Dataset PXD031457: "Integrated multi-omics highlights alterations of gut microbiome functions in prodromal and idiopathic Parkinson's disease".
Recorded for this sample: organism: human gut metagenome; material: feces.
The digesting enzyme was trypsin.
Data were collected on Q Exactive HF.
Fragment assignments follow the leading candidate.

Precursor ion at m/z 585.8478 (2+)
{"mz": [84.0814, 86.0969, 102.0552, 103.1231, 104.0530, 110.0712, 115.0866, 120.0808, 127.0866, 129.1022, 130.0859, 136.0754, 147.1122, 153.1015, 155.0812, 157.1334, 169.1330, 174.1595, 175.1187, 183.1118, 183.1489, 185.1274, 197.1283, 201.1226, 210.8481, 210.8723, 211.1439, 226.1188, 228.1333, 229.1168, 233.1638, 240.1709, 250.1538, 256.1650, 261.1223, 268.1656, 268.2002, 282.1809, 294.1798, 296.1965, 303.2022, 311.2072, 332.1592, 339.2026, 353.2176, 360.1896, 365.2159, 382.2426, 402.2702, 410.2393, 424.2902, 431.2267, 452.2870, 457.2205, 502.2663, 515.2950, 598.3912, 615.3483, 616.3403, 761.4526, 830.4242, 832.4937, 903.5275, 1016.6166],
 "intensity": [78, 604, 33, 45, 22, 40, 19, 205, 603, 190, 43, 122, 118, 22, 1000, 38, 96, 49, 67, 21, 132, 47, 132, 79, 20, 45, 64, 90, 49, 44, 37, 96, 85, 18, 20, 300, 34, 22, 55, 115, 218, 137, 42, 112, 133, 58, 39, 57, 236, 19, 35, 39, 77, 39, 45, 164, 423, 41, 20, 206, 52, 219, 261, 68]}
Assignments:
y1 147.1122
y3 303.2022
y4 402.2702
y6 598.3912
y7 761.4526
y8 832.4937
y9 903.5275
y10 1016.6166
b2 155.0812
b3 268.1656
b4 339.2026
b5 410.2393
y1-H2O 129.1022
y1-NH3 130.0859
b3-H2O 250.1538
a2 127.0866
a3 240.1709
a4 311.2072
a5 382.2426
LA-CO internal 157.1334
PV-CO internal 169.1330
PL-CO internal 183.1489
LA internal 185.1274
PV internal 197.1283
PL internal 211.1439
LAA internal 256.1650
YP internal 261.1223
PLA internal 282.1809
PVV internal 296.1965
AYP internal 332.1592
PLAA internal 353.2176
YPV internal 360.1896
AYPV internal 431.2267
PVVGV internal 452.2870
imm(K-NH3) 84.0814
imm(L/I) 86.0969
imm(Y) 136.0754
Match: GPLAAYPVVGVK - secure
PTMs: none | Molecular formula: C56H91N13O14 | Monoisotopic mass: 1169.6808 Da | Explained intensity: 81% | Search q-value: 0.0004 | Measured neutral mass: 1169.681 Da | Residues the ladder does not order: G1-P2, P7-V8, G10-V11